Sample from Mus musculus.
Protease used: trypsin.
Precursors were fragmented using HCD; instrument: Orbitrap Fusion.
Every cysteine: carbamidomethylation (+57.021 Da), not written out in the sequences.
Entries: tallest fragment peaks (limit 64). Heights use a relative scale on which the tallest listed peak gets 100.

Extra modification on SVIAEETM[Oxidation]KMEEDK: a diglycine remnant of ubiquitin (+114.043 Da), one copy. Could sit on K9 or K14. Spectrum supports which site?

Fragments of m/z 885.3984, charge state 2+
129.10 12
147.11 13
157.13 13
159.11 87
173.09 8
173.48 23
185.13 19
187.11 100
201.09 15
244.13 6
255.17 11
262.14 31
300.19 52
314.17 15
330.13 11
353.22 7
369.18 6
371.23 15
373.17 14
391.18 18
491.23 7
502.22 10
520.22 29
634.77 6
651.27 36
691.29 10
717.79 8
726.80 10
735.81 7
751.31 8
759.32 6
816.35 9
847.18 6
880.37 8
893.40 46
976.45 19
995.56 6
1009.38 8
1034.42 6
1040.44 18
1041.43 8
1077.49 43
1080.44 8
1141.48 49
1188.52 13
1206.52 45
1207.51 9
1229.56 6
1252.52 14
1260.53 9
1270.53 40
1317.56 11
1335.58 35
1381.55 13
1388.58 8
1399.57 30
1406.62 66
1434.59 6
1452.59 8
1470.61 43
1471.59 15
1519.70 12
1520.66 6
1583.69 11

The observation of y2 at 262.14, y4 at 520.22 and y5 at 651.27 is consistent with K9 and inconsistent with K14. The site of modification is K9; the peptide is SVIAEETM[Oxidation]K[GG]MEEDK.

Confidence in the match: 99%
Peak labels:
ion	m/z
b2	187.11
a2	159.11
y11-CH4SO	1406.62
b3	300.19
y8	1141.48
y6	893.40
y8-CH4SO	1077.49
y11	1470.61
y9	1270.53
y5	651.27
y10-CH4SO	1335.58
y2	262.14
y10	1399.57
y4	520.22
int(IA)	185.13
y7-CH4SO	976.45
y3	391.18
y7	1040.44
int(IAE)	314.17
int(AE)	201.09
b4	371.23
y9-H2O	1252.52
y3-H2O	373.17
int(IA-CO)	157.13
y1	147.11
y10-H2O	1381.55
y1-H2O	129.10
y12-CH4SO	1519.70
int(AEE)	330.13
y12	1583.69
y11-H2O²⁺	726.80
y4-H2O	502.22
y10-H2O²⁺	691.29
y11-H2O	1452.59
int(AE-CO)	173.09
b4-H2O	353.22
y11²⁺	735.81
int(TM[Oxidation]K[GG])	491.23
y2-H2O	244.13